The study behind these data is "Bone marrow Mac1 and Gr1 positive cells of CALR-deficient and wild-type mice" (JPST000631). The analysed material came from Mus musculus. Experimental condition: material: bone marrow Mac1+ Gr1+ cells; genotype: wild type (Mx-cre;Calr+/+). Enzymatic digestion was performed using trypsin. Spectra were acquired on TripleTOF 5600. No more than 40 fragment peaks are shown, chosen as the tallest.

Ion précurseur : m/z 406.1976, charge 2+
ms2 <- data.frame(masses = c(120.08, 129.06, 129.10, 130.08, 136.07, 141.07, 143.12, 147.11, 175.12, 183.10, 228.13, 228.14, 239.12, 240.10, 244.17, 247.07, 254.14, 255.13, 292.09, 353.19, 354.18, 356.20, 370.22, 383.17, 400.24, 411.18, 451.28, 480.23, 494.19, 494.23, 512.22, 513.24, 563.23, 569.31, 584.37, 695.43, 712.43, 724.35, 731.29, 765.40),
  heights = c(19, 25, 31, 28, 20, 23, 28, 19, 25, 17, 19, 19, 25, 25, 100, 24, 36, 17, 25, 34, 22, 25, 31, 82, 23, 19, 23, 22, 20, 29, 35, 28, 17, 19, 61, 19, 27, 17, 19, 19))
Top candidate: EGGFM[+15.9949]VR
ID confidence: toss-up, 60%
Precursor neutral mass: 810.381 Da
Interpreted peaks:
175.12 → y1